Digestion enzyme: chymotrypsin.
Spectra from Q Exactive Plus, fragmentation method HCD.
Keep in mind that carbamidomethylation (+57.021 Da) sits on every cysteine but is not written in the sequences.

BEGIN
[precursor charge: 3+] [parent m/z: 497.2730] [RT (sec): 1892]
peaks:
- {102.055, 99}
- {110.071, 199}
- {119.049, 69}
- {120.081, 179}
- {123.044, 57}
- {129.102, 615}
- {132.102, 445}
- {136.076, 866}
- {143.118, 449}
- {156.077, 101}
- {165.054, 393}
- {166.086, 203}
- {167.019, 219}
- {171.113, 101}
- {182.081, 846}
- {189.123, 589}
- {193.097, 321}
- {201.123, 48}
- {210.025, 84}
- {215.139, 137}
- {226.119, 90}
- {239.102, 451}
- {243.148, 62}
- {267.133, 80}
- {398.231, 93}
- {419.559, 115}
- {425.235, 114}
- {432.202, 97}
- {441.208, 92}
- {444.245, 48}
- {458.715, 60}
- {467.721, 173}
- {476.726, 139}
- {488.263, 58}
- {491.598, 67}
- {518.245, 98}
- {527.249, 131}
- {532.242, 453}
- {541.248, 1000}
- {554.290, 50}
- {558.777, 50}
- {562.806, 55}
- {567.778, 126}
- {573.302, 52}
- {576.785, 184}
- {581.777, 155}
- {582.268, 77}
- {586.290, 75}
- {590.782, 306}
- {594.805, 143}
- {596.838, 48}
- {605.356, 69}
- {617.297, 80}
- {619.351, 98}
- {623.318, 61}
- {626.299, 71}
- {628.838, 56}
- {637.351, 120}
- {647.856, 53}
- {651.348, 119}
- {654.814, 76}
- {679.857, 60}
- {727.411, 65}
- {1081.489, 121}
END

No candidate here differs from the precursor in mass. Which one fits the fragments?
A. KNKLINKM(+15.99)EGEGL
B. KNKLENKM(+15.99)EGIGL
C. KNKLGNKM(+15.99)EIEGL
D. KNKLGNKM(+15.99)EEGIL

B: KNKLENKM(+15.99)EGIGL.

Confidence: high
Ion assignments: y2 189.12, y1 132.10, b10^2+ 594.81, b11^2+ 651.35, y2-H2O 171.11, imm. E 102.06, b2-NH3 226.12, y6-H2O 617.30, b10-NH3^2+ 586.29, precursor-NH3^3+ 491.60, b6 727.41, b2 243.15, b12^2+ 679.86